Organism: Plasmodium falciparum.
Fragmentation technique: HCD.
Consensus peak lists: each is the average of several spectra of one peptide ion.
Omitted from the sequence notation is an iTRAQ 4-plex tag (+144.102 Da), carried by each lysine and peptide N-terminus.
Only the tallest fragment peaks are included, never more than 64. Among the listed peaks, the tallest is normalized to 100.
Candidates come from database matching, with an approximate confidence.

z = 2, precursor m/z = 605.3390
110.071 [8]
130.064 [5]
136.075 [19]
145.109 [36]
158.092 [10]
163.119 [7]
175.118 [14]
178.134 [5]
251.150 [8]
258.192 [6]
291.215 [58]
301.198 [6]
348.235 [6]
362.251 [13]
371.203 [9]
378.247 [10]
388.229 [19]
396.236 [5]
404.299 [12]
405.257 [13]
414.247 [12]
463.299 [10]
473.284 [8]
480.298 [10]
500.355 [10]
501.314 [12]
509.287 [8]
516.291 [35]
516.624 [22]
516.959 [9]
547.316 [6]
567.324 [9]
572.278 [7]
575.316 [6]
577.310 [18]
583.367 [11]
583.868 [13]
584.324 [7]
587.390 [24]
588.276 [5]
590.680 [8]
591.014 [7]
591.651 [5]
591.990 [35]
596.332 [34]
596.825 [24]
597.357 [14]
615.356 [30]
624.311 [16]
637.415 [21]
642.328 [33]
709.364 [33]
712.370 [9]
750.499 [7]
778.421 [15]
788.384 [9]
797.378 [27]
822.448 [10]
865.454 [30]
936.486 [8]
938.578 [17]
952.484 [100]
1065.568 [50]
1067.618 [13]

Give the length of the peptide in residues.
Residue count: 9.

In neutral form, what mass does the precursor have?
The value is 1208.663 Da, the product of (m/z − 1.00728) and 2.

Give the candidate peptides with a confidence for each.
- LSSYNINVR, probability 99%

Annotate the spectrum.
m/z 136.075: imm(Y)
m/z 145.109: cleaved tag
m/z 158.092: y(1)-NH3
m/z 175.118: y(1)
m/z 258.192: b(1)
m/z 371.203: y(3)-NH3
m/z 388.229: y(3)
m/z 414.247: b(3)-H2O
m/z 501.314: y(4)
m/z 577.310: b(4)-H2O
m/z 596.332: parent-H2O++
m/z 596.825: parent-NH3++
m/z 615.356: y(5)
m/z 709.364: b(5)
m/z 778.421: y(6)
m/z 822.448: b(6)
m/z 865.454: y(7)
m/z 936.486: b(7)
m/z 952.484: y(8)

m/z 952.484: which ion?
m/z 952.484 = y(8); the last 8 residues (SSYNINVR), charge 1+.

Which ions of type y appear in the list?
y1, y3, y4, y5, y6, y7 and y8.

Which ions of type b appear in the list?
b1, b5, b6 and b7.